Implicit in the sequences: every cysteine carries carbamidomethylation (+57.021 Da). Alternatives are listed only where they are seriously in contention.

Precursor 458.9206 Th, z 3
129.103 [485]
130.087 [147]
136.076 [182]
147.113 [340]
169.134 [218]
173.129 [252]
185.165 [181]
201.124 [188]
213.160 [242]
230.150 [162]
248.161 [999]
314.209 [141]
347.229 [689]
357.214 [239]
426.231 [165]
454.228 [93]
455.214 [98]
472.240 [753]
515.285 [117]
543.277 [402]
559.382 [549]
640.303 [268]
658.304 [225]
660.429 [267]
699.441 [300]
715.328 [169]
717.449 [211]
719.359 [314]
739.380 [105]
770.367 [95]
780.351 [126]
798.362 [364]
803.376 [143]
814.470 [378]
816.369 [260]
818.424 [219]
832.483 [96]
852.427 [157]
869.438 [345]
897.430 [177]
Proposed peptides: {"KLDDAN[Deamidated]GTVLVTK": "confident, 99%"}
Molecular formula: C59H103N15O22
Monoisotopic mass: 1373.7402 Da
Mass error: -0.2 ppm
Explained intensity: 78%
Bonds covered: 9 of 12
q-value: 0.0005
Source protein: Protein 4.1 homolog isoform X1 (LOC113494423, A0A7E5VJS5)
Observed mass: 1373.740 Da
Stretches of unproven order: K1-D3, V9-L10
Annotation: y1-H2O+ (129.103) | y1-NH3+ (130.087) | y1+ (147.113) | TV-CO internal (173.129) | VL-CO internal (185.165) | TV internal (201.124) | VL internal (213.160) | y2-H2O+ (230.150) | y2+ (248.161) | TVL internal (314.209) | y3+ (347.229) | b3+ (357.214) | b4-H2O+ (454.228) | b4-NH3+ (455.214) | b4+ (472.240) | a5+ (515.285) | b5+ (543.277) | y5+ (559.382) | b6+ (658.304) | y6+ (660.429) | y7-H2O+ (699.441) | b7+ (715.328) | y7+ (717.449) | b8-H2O+ (798.362) | y8-H2O+ (814.470) | b8+ (816.369) | y8+ (832.483) | b9-H2O+ (897.430)

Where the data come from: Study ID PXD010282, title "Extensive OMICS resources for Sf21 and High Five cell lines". The study covers Spodoptera frugiperda and Trichoplusia ni. Recorded for this sample: strain: High Five; material: cells; extract: tryptic peptides, high pH reversed-phase prefractionated; method: MaxQuant Andromeda peak list, HCD FTMS. Protease used: trypsin. Multiply charged fragments may be listed at their singly charged m/z, since the data were charge-deconvoluted.